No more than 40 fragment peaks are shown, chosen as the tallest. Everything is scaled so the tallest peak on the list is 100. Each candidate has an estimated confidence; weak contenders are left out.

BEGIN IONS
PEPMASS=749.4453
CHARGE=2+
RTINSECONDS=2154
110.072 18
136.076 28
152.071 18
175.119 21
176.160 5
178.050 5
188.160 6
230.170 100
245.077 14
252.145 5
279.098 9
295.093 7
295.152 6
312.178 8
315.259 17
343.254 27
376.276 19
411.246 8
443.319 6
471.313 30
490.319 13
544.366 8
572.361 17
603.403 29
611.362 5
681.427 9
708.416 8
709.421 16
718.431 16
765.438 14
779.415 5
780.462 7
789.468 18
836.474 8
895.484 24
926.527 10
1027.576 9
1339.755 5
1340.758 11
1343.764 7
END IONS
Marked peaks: 376.276 [y1], 490.319 [y2], 603.403 [y3], 718.431 [y4], 789.468 [y5], 926.527 [y6], 1027.576 [y7], 343.254 [b1], 471.313 [b2], 572.361 [b3], 709.421 [b4], 780.462 [b5], 895.484 [b6], 315.259 [a1], 443.319 [a2], 544.366 [a3], 681.427 [a4], 110.072 [imm. H], 230.170 [cleaved tag]
Candidate sequences:
- [+229.1629]-LQTHADLNK[+229.1629] (confidence 99%)
Molecular formula: C60[13C]8H114N16[15N]2O19 | Error: +2.9 ppm | Share of listed intensity explained: 66% | Backbone bonds with an ion: 8 of 8 | Species: Mus musculus | Observed mass: 1496.876 Da | Order taken from the database: none

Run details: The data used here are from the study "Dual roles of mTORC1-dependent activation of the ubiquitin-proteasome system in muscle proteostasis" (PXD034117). The biological source of the sample is Mus musculus. The proteins had been digested by trypsin. Note that the instrument was Q Exactive HF.